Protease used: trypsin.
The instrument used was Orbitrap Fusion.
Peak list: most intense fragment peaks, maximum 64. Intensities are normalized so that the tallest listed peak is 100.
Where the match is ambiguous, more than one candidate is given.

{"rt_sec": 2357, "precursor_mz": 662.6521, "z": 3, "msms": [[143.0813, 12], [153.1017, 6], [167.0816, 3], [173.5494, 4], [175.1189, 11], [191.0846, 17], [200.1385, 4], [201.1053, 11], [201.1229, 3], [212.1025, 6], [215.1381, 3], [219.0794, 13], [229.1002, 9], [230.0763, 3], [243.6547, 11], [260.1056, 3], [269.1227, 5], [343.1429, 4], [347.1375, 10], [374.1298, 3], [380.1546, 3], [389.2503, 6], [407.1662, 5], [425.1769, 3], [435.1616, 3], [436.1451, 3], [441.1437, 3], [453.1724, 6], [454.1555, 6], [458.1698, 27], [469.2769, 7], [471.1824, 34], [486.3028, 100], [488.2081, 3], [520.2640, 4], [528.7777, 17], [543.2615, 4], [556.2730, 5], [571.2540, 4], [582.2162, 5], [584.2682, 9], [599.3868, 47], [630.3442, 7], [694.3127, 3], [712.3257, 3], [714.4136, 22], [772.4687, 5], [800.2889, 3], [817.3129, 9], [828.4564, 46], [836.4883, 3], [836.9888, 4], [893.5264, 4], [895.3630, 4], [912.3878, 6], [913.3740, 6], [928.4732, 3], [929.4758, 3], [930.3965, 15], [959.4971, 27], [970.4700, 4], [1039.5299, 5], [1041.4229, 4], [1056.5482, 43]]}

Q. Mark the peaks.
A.
175.1189  y1
191.0846  a2
201.1053  internal PM-CO
212.1025  internal PN
215.1381  internal TL
219.0794  b2
229.1002  internal PM
230.0763  internal ND
243.6547  y4²⁺
260.1056  internal MQ
269.1227  internal PNG
343.1429  internal PMN
347.1375  b3
374.1298  internal NGSD
389.2503  y3
458.1698  internal PMND
469.2769  y4-NH3
471.1824  internal PNGSD
486.3028  y4
520.2640  y9-NH3²⁺
528.7777  y9²⁺
571.2540  internal PMNDI
584.2682  internal PNGSDL
599.3868  y5
714.4136  y6
800.2889  b8-NH3
817.3129  b8
828.4564  y7
912.3878  b9-H2O
913.3740  b9-NH3
930.3965  b9
959.4971  y8
1039.5299  y9-NH3
1056.5482  y9

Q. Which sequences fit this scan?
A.
1. SMQPNGSDLPMNDIPTLR [confident, 99%]

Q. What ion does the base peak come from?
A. Peak m/z 486.3028 -> y4: the last 4 residues (PTLR), charge 1+.

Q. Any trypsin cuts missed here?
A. It has none.